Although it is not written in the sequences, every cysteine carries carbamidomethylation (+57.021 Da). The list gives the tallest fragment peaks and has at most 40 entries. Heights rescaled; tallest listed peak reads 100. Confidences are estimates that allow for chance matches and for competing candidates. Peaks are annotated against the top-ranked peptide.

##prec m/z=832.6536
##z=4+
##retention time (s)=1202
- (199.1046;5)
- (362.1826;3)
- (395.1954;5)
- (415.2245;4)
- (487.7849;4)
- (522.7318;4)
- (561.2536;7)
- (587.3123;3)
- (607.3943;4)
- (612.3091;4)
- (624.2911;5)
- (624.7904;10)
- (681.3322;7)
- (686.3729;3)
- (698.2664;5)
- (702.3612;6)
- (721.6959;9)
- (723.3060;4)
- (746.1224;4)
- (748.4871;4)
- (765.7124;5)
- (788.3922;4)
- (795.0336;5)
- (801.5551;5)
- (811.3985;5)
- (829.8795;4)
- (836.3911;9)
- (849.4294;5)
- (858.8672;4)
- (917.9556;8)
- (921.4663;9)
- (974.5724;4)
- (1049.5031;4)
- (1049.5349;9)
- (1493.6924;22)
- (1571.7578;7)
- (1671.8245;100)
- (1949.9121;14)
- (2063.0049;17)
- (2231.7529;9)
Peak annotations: 748.4871 -> y6 | 974.5724 -> y8 | 487.7849 -> y8(2+) | 1671.8245 -> y15 | 917.9556 -> y16(2+) | 612.3091 -> y16(3+) | 1949.9121 -> y17 | 2063.0049 -> y18 | 587.3123 -> b5 | 686.3729 -> b6 | 849.4294 -> b7 | 1493.6924 -> b13 | 624.2911 -> b11-18(2+) | 624.7904 -> b11-17(2+) | 681.3322 -> b12-17(2+)
Sequences that fit:
1) KLDETVYDDSVLDYPGDSPEDPEPLLIHR, 90%
Mods: none; Theoretical neutral mass: 3326.5830 Da; Mass error: +0.7 ppm; Cleavages seen: 9 of 28; Taxon: Akkermansia muciniphila; Measured neutral mass: 3326.585 Da

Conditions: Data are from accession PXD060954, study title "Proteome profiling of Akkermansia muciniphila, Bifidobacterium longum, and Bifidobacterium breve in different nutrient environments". The sample comes from Akkermansia muciniphila ATCC BAA-835. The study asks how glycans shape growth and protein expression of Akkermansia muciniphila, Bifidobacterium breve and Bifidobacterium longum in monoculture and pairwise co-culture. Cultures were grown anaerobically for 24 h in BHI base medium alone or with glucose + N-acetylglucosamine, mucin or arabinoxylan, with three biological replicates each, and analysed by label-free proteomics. Experimental condition: strain: ATCC BAA-835; treatment: monoculture; medium: BHI base medium; material: cell pellet; time: 24 h. Enzyme used for proteolysis: trypsin. Spectra were acquired on timsTOF Pro.